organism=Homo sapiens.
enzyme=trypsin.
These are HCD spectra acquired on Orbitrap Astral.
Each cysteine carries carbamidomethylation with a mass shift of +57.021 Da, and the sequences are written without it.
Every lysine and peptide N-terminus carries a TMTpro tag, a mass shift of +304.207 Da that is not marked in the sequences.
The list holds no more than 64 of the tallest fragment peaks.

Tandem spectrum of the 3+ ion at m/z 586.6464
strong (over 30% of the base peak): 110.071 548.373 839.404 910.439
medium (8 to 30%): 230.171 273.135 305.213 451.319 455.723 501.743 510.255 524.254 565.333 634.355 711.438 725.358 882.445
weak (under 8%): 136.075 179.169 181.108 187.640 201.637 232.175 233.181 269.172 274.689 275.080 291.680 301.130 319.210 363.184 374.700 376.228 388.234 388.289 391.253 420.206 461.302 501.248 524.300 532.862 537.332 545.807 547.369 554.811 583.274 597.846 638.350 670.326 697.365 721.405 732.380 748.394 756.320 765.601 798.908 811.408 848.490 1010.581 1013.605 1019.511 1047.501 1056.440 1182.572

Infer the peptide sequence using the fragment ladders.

Precursor (3+) at m/z 586.6464: neutral mass 1756.917 Da.

From the C-terminus, the y series, with water plus one proton (19.018) as its origin:
y1 451.319: +432.301 = K(+304.21)
y2 548.373: +97.054 = P
y3 711.438: +163.065 = Y
y4 848.490: +137.052 = H
Step from the final y ion to the whole peptide (MH+): 909.43 = a gap, not read here

b series, reading in from the N-terminus, initial value a proton (1.007):
b2 565.333: +564.326 = a gap that may be L/I + M(+15.99), or P + Y, after taking off the terminal +304.21 (this step gives no order)
b3 725.358: +160.025 = C(+57.02)
b4 839.404: +114.046 = N
b5 910.439: +71.035 = A
b6 1047.501: +137.062 = H
From the last b ion to the whole peptide (MH+, less water): 692.41 = a gap, not read here

What the steps support is [564.326]CNAHYPK; they leave the rest open.

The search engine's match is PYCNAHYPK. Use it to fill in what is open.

The gap of 564.326 is [TMTpro]-PY, calculated 564.323.
Total: 1756.922 Da calculated, 1756.917 Da from the precursor.

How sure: almost certain, 99%
Identified fragments:
451.319  y1 +K
548.373  y2 +P
274.689  y2++
711.438  y3 +Y
848.490  y4 +H
565.333  b2 +PY
725.358  b3 +C
839.404  b4 +N
910.439  b5 +A
1047.501  b6 +H
524.254  b6++
670.326  y8-NH3++
537.332  a2
697.365  a3
811.408  a4
882.445  a5
1019.511  a6
273.135  int(HY-CO)
275.080  int(CN)
301.130  int(HY)
110.071  H immonium
136.075  Y immonium
305.213  whole tag